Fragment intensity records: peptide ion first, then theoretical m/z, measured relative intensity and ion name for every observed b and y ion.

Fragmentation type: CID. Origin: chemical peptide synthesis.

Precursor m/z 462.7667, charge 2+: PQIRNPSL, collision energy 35
-----
{219.13, 7} (y2)
{226.12, 49} (b2)
{305.18, 7} (b5++)
{316.19, 19} (y3)
{339.20, 15} (b3)
{350.21, 1} (y6++)
{353.70, 19} (b6++)
{397.22, 100} (b7++)
{414.24, 5} (y7++)
{430.23, 8} (y4)
{495.30, 10} (b4)
{586.33, 32} (y5)
{609.35, 39} (b5)
{699.41, 91} (y6)
{706.40, 4} (b6)
{793.43, 7} (b7)
{827.47, 17} (y7)
-----

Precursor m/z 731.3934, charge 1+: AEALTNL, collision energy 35
-----
{246.14, 6} (y2)
{272.12, 20} (b3)
{347.19, 50} (y3)
{385.21, 28} (b4)
{460.28, 26} (y4)
{486.26, 100} (b5)
{531.31, 48} (y5)
{600.30, 99} (b6)
{660.36, 4} (y6)
-----

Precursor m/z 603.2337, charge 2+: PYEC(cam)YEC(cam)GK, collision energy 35
-----
{204.13, 2} (y2)
{261.12, 22} (b2)
{364.16, 14} (y3)
{390.17, 16} (b3)
{473.18, 2} (y7++)
{493.21, 11} (y4)
{550.20, 11} (b4)
{554.71, 6} (y8++)
{656.27, 16} (y5)
{713.26, 5} (b5)
{816.30, 45} (y6)
{842.30, 9} (b6)
{945.34, 100} (y7)
{1002.33, 4} (b7)
{1059.35, 4} (b8)
{1108.41, 26} (y8)
-----

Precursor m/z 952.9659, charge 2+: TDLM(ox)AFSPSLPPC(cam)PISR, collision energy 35
-----
{472.29, 3} (y4)
{548.24, 2} (b5)
{695.31, 5} (b6)
{729.37, 2} (y6)
{782.34, 8} (b7)
{826.42, 100} (y7)
{844.93, 2} (y15++)
{879.39, 1} (b8)
{939.51, 4} (y8)
{1026.54, 2} (y9)
{1079.51, 49} (b10)
{1123.59, 27} (y10)
{1210.62, 17} (y11)
{1357.69, 4} (y12)
{1428.73, 3} (y13)
{1433.64, 3} (b13)
{1643.78, 1} (b15)
{1730.81, 1} (b16)
-----

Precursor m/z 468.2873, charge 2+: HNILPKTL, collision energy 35
-----
{233.15, 26} (y2)
{252.11, 18} (b2)
{352.22, 8} (b6++)
{361.24, 1} (y3)
{365.19, 14} (b3)
{402.74, 51} (b7++)
{458.30, 100} (y4)
{478.28, 47} (b4)
{571.38, 9} (y5)
{575.33, 4} (b5)
{684.47, 14} (y6)
{703.42, 54} (b6)
{798.51, 16} (y7)
{804.47, 3} (b7)
-----

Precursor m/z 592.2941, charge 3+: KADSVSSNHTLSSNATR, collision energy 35
-----
{276.17, 9} (y2)
{315.17, 11} (b3)
{347.20, 3} (y3)
{425.22, 6} (y8++)
{461.25, 9} (y4)
{463.72, 37} (b9++)
{493.75, 9} (y9++)
{501.27, 6} (b5)
{514.24, 63} (b10++)
{548.28, 34} (y5)
{550.78, 6} (y10++)
{570.79, 43} (b11++)
{614.30, 11} (b12++)
{635.31, 57} (y6)
{637.81, 17} (y12++)
{675.33, 6} (b7)
{687.34, 43} (y13++)
{714.84, 3} (b14++)
{730.86, 26} (y14++)
{748.39, 74} (y7)
{750.36, 9} (b15++)
{788.37, 37} (y15++)
{789.37, 40} (b8)
{800.88, 9} (b16++)
{823.89, 100} (y16++)
{849.44, 34} (y8)
{926.43, 9} (b9)
{986.50, 3} (y9)
-----

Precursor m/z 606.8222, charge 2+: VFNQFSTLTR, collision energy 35
-----
{175.12, 2} (y1)
{247.14, 21} (b2)
{276.17, 24} (y2)
{361.19, 18} (b3)
{389.25, 16} (y3)
{426.73, 3} (y7++)
{483.75, 59} (y8++)
{489.25, 28} (b4)
{490.30, 31} (y4)
{557.29, 29} (y9++)
{577.33, 93} (y5)
{636.31, 36} (b5)
{723.35, 6} (b6)
{724.40, 100} (y6)
{824.39, 3} (b7)
{852.46, 36} (y7)
{937.48, 10} (b8)
{966.50, 95} (y8)
{1038.53, 3} (b9)
{1113.57, 3} (y9)
-----

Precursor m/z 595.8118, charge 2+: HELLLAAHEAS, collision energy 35
-----
{267.11, 12} (b2)
{380.19, 4} (b3)
{443.19, 20} (y4)
{493.28, 15} (b4)
{507.77, 80} (b9++)
{514.23, 6} (y5)
{543.29, 100} (b10++)
{585.26, 5} (y6)
{606.36, 6} (b5)
{677.40, 9} (b6)
{698.35, 9} (y7)
{748.44, 16} (b7)
{811.43, 8} (y8)
{885.49, 7} (b8)
{924.51, 19} (y9)
{1053.56, 7} (y10)
-----

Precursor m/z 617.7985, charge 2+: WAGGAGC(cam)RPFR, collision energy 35
-----
{175.12, 12} (y1)
{258.12, 21} (b2)
{315.15, 10} (b3)
{322.19, 7} (y2)
{368.19, 3} (y5++)
{372.17, 12} (b4)
{396.70, 7} (y6++)
{419.24, 100} (y3)
{432.22, 14} (y7++)
{443.20, 34} (b5)
{457.21, 4} (b9++)
{460.73, 23} (y8++)
{489.24, 58} (y9++)
{500.23, 11} (b6)
{524.76, 27} (y10++)
{530.74, 12} (b10++)
{575.34, 56} (y4)
{660.26, 4} (b7)
{735.37, 12} (y5)
{792.39, 8} (y6)
{816.36, 81} (b8)
{863.43, 3} (y7)
{913.41, 4} (b9)
{920.45, 3} (y8)
{977.47, 12} (y9)
{1048.51, 7} (y10)
{1060.48, 48} (b10)
-----

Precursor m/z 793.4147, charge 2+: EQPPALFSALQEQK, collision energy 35
-----
{532.27, 2} (y4)
{645.36, 2} (y5)
{664.86, 100} (y12++)
{716.39, 2} (y6)
{803.43, 7} (y7)
{950.49, 10} (y8)
{1063.58, 4} (y9)
{1231.67, 2} (y11)
{1328.72, 7} (y12)
-----